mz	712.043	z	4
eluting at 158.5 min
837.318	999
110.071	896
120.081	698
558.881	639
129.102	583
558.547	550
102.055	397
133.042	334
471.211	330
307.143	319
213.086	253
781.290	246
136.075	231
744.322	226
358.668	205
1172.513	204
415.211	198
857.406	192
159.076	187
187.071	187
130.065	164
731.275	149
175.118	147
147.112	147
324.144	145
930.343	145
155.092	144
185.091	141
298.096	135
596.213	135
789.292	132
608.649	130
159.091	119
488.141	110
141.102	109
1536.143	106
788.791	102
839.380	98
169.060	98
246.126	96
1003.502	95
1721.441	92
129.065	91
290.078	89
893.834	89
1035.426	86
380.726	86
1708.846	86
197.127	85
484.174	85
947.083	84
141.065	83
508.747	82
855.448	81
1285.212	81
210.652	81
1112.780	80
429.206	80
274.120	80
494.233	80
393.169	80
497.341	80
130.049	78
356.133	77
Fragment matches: immonium E = 102.06, immonium H = 110.07, immonium F = 120.08, y(1)-H2O = 129.10, immonium C(cam) = 133.04, immonium Y = 136.08, y(1) = 147.11, int. EG-CO = 159.08, immonium W = 159.09, int. EG-H2O = 169.06, int. PD-CO = 185.09, int. EG = 187.07, int. PD = 213.09, int. C[+57.0215]L-CO = 246.13, int. C[+57.0215]L = 274.12, int. C[+57.0215]E = 290.08, int. HC[+57.0215] = 298.10, y(2) = 307.14, int. WH = 324.14, b(6)^2+ = 429.21, b(3) = 471.21, int. WHC[+57.0215] = 484.17, int. PDC[+57.0215]D = 488.14, y(13)^3+ = 558.55, y(13)^3+ 13C = 558.88, y(4) = 596.21, y(11)^2+ = 731.28, b(5) = 744.32, y(6) = 781.29, y(12)^2+ = 788.79, y(12)^2+ 13C = 789.29, y(13)^2+ = 837.32, b(6) = 857.41, y(15)^2+ = 930.34, b(9) = 1172.51
Best hit: FWHC[+57.0215]LLEGEPDC[+57.0215]DNYKGQC[+57.0215]EC[+57.0215]K
Match probability: 0.99
PTMs: carbamidomethylation on C4, carbamidomethylation on C12, carbamidomethylation on C19 and carbamidomethylation on C21
Chemical formula: C120H173N33O40S4
Share of listed intensity explained: 76%
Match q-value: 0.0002
Protein: Bm340 (Bm340, A0A0K0JA37)
Residues: 36-57
Precursor neutral mass: 2844.143 Da

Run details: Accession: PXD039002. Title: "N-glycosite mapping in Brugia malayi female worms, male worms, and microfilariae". Source species: Brugia malayi. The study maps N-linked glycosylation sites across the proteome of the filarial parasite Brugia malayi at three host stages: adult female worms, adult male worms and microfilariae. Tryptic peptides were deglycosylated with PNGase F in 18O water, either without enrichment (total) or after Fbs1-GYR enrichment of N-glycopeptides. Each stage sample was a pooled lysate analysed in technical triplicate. The sample: material: whole worms; time: adult male; treatment: PNGase F deglycosylation in 18O water; extract: total tryptic peptides (no enrichment). The sample was digested using trypsin. Note that the instrument was Q Exactive.